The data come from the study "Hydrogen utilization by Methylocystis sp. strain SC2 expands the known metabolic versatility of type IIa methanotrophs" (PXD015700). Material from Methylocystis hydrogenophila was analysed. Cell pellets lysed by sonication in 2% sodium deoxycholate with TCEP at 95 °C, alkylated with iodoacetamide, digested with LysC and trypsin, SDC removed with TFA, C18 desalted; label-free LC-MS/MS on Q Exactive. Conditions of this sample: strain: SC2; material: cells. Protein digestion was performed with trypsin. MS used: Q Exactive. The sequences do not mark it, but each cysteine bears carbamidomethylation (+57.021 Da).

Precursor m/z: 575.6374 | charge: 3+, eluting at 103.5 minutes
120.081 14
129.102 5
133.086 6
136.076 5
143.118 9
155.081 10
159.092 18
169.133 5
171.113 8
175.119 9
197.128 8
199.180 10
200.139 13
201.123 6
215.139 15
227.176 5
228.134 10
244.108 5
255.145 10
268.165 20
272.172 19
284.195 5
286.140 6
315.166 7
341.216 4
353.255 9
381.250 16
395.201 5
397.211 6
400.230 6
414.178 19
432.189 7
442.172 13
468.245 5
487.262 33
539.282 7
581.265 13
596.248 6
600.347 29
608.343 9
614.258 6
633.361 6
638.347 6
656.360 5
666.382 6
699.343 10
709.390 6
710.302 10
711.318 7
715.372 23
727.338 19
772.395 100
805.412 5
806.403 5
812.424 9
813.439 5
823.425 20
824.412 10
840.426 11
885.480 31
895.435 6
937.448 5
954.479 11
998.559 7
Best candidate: not identified
Observed mass: 1723.890 Da